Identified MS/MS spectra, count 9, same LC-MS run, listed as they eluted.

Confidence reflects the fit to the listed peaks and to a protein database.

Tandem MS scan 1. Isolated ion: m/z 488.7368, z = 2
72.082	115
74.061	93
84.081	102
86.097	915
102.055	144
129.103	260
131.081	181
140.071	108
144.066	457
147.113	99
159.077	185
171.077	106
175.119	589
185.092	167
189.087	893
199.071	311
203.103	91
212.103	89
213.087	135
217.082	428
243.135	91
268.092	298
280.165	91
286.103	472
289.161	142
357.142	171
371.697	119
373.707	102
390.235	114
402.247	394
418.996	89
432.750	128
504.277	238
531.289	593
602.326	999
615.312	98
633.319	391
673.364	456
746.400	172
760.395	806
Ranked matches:
  DTSAAEINR - almost certain, 99%
Mass error: -3.2 ppm; Explained intensity: 70%; Bonds covered: 7 of 8; Protein match: Erythrose-4-phosphate dehydrogenase (epd, Q9I5Y5); Taxon: Pseudomonas aeruginosa
Annotation:
74.06 → imm(T)
86.10 → imm(L/I)
102.06 → imm(E)
131.08 → SA-CO internal
159.08 → SA internal
175.12 → y1
189.09 → a2
199.07 → b2-H2O
217.08 → b2
243.14 → EI internal
286.10 → b3-H2O
289.16 → y2
357.14 → b4-H2O
371.70 → y7-H2O++
402.25 → y3
531.29 → y4
602.33 → y5
673.36 → y6
760.40 → y7

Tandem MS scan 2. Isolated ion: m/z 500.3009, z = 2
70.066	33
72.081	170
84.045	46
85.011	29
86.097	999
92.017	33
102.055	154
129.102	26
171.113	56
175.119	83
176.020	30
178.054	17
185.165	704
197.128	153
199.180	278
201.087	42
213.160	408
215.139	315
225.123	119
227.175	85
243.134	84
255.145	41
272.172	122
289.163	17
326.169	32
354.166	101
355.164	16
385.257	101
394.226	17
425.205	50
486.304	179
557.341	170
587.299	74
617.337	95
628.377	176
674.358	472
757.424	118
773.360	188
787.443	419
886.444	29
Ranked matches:
  VIIGGSALNR - almost certain, 99%
Mass error: -0.0 ppm; Explained intensity: 61%; Bonds covered: 5 of 9; Protein match: Probable medium-chain acyl-CoA ligase (PA3924, Q9HX89); Taxon: Pseudomonas aeruginosa
Annotation:
72.08 → imm(V)
86.10 → imm(L/I)
171.11 → IG internal
175.12 → y1
185.17 → a2
199.18 → II-CO internal
213.16 → b2
227.18 → II internal
289.16 → y2
394.23 → y8++
617.34 → y6
674.36 → y7
787.44 → y8

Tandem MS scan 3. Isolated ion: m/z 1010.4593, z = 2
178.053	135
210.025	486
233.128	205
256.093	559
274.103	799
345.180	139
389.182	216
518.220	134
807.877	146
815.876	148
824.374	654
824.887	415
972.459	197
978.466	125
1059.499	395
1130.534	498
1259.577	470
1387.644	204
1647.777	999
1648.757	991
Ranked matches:
  GSEVPYQEASSSGATSTSFK - highly likely, 90%
Mass error: -1.4 ppm; Explained intensity: 65%; Bonds covered: 7 of 19; Protein match: Fimbrial assembly protein PilQ (pilQ, P34750); Taxon: Pseudomonas aeruginosa
Annotation:
256.09 → b3-H2O
274.10 → b3
389.18 → PYQ internal
815.88 → y16-NH3++
824.37 → y16++
972.46 → y10
1059.50 → y11
1130.53 → y12
1259.58 → y13
1387.64 → y14
1647.78 → y16

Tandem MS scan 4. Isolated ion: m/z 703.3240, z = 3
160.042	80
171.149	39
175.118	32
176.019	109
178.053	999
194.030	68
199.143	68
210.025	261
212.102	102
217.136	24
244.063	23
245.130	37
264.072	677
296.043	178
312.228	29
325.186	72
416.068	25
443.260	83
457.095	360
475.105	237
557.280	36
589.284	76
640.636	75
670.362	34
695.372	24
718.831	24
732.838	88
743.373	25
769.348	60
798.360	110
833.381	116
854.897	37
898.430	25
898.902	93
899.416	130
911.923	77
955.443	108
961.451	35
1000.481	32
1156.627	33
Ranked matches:
  STPNLMMAC(+57.02)SSGKHYPQAK - highly likely, 90%
Mass error: -7.0 ppm; Explained intensity: 10%; Bonds covered: 7 of 18; Protein match: Protein hcp1 (hcp1, Q9I747); Taxon: Pseudomonas aeruginosa
Annotation:
443.26 → y4
640.64 → y17+++
732.84 → y13++
743.37 → y6
798.36 → y14++
854.90 → y15++
911.92 → y16++

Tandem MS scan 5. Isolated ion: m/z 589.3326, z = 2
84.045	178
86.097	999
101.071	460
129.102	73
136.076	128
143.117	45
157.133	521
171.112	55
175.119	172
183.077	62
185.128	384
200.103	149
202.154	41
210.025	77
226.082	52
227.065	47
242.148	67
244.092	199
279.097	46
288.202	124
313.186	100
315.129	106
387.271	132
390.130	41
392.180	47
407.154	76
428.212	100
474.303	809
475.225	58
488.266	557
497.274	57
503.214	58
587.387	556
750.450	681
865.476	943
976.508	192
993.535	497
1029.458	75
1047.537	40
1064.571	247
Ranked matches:
  LAQDYISVLR - almost certain, 99%
Mass error: +0.3 ppm; Explained intensity: 92%; Bonds covered: 9 of 9; Protein match: Uncharacterized PhzA/B-like protein PA3332 (PA3332, Q9HYR3); Taxon: Pseudomonas aeruginosa
Annotation:
84.05 → imm(Q-NH3)
86.10 → imm(L/I)
101.07 → imm(Q)
136.08 → imm(Y)
157.13 → a2
175.12 → y1
185.13 → b2
200.10 → AQ internal
244.09 → QD internal
279.10 → DY internal
288.20 → y2
313.19 → b3
315.13 → AQD internal
387.27 → y3
392.18 → DYI internal
407.15 → QDY internal
428.21 → b4
474.30 → y4
488.27 → y8-H2O++
497.27 → y8++
587.39 → y5
750.45 → y6
865.48 → y7
976.51 → y8-NH3
993.54 → y8
1047.54 → y9-NH3
1064.57 → y9

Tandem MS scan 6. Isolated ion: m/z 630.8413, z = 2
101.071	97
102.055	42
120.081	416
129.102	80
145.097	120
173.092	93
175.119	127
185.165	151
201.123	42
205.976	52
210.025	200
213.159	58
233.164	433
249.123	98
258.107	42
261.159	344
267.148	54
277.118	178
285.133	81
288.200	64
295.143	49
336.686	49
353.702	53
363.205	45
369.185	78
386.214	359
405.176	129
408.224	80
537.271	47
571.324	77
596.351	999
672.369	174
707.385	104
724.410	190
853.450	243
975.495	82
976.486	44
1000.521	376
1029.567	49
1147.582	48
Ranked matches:
  LFFEQPIPNR - almost certain, 99%
Mass error: +1.4 ppm; Explained intensity: 75%; Bonds covered: 7 of 9; Protein match: Probable non-ribosomal peptide synthetase (PA2402, Q9I179); Taxon: Pseudomonas aeruginosa
Annotation:
101.07 → imm(Q)
102.06 → imm(E)
120.08 → imm(F)
175.12 → y1
233.16 → a2
249.12 → FE-CO internal
258.11 → EQ internal
261.16 → b2
267.15 → FF-CO internal
277.12 → FE internal
295.14 → FF internal
369.19 → y3-NH3
386.21 → y3
405.18 → FEQ internal
408.22 → b3
537.27 → b4
596.35 → y5
707.39 → y6-NH3
724.41 → y6
853.45 → y7
1000.52 → y8
1147.58 → y9

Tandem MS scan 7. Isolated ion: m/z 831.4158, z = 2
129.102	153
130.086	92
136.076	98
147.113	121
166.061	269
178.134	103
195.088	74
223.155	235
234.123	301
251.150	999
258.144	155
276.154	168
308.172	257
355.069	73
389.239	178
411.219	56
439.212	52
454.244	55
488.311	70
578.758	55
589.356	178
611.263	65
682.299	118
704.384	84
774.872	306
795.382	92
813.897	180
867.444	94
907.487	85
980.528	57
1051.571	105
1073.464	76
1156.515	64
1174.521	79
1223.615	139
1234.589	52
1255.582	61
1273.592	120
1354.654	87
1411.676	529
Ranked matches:
  LHGMGDALYDTVIEK - almost certain, 99%
Mass error: +2.4 ppm; Explained intensity: 82%; Bonds covered: 13 of 14; Protein match: Bifunctional protein PutA (putA, Q9I5F6); Taxon: Pseudomonas aeruginosa
Annotation:
129.10 → y1-H2O
130.09 → y1-NH3
136.08 → imm(Y)
147.11 → y1
195.09 → HG internal
223.16 → a2
251.15 → b2
258.14 → y2-H2O
276.15 → y2
308.17 → b3
389.24 → y3
411.22 → a4
439.21 → b4
488.31 → y4
578.76 → b11-H2O++
589.36 → y5
611.26 → b6
682.30 → b7
704.38 → y6
774.87 → y14++
795.38 → b8
867.44 → y7
980.53 → y8
1051.57 → y9
1073.46 → b10
1156.52 → b11-H2O
1174.52 → b11
1223.62 → y11
1255.58 → b12-H2O
1273.59 → b12
1354.65 → y12
1411.68 → y13

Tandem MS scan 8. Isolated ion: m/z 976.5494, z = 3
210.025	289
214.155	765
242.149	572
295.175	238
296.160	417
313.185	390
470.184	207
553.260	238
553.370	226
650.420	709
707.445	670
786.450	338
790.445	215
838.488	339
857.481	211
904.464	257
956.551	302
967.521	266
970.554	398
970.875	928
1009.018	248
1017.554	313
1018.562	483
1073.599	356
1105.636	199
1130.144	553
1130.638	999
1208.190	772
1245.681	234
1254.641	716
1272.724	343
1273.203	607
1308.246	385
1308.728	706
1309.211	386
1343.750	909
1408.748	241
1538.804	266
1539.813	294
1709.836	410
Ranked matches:
  QLAAEGVLALRPDILIGTEEMGPPPVLK - highly likely, 90%
Mass error: +2.1 ppm; Explained intensity: 65%; Bonds covered: 12 of 27; Protein match: Heme-transport protein, PhuT (phuT, Q9HV90); Taxon: Pseudomonas aeruginosa
Annotation:
214.16 → a2
242.15 → b2
295.18 → b3-H2O
296.16 → b3-NH3
313.19 → b3
553.26 → b6-NH3
553.37 → y5
650.42 → y6
707.45 → y7
838.49 → y8
967.52 → y9
970.55 → parent-H2O+++
970.88 → parent-NH3+++
1073.60 → y20++
1105.64 → b11-NH3
1130.14 → y21++
1130.64 → y21++ 13C
1208.19 → y23++
1254.64 → y12
1272.72 → y24++
1308.25 → y25++
1343.75 → y26++

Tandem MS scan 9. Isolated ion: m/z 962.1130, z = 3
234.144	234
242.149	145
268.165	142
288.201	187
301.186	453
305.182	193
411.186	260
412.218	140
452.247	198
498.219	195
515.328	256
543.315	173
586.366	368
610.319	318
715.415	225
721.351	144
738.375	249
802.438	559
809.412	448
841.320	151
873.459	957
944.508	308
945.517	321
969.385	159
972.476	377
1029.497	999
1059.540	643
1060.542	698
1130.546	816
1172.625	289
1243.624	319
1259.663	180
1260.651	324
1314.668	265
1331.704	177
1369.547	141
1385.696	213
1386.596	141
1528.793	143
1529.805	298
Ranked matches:
  (-17.03)-QAIDSDNNQTGQMLAALTGYAQGTFASK - highly likely, 90%
Mass error: -6.0 ppm; Explained intensity: 45%; Bonds covered: 16 of 27; Protein match: Electron transfer flavoprotein subunit beta (etfB, Q9HZP6); Taxon: Pseudomonas aeruginosa
Annotation:
234.14 → y2
268.17 → a3
305.18 → y3
411.19 → b4
452.25 → y4
498.22 → b5
610.32 → y6
721.35 → y7-NH3
738.38 → y7
809.41 → y8
841.32 → b8
969.39 → b9
972.48 → y9
1029.50 → y10
1130.55 → y11
1243.62 → y12
1314.67 → y13
1369.55 → b13-NH3
1385.70 → y14

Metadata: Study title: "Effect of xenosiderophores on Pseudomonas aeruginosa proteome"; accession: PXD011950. The biological source of the sample is Pseudomonas aeruginosa PAO1. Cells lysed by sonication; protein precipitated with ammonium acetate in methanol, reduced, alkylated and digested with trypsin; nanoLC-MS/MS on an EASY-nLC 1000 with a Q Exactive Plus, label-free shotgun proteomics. Sample conditions: strain: PAO1; material: cell lysate; medium: iron-starvation medium. Protease used: trypsin.